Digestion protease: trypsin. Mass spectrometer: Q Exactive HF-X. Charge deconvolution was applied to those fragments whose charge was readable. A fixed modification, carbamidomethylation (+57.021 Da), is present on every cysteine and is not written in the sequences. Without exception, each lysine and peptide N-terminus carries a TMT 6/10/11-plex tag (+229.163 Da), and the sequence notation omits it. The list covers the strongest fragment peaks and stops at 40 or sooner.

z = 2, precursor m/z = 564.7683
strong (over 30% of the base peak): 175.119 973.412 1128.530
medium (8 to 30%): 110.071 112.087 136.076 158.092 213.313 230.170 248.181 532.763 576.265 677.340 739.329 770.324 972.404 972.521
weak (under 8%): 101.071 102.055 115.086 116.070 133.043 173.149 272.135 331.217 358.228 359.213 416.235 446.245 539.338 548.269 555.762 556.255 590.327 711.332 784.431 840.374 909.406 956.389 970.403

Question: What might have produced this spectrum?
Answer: EGCYTNR (0.98)

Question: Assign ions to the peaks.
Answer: immonium E (102.055) | immonium R-NH3 (112.087) | immonium C(cam) (133.043) | immonium Y (136.076) | y_1-NH3+ (158.092) | y_1+ (175.119) | whole tag (230.170) | y_2-NH3+ (272.135) | a_1+ (331.217) | b_1+ (359.213) | b_2+ (416.235) | a_3+ (548.269) | parent-H2O++ (555.762) | parent-NH3++ (556.255) | b_3+ (576.265) | a_4+ (711.332) | b_4+ (739.329) | y_6+ (770.324) | b_5+ (840.374) | parent+ (1128.530)

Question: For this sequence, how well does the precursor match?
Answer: Theoretical m/z 564.7689; mass error -1.1 ppm.

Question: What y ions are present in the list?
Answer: y1 and y6.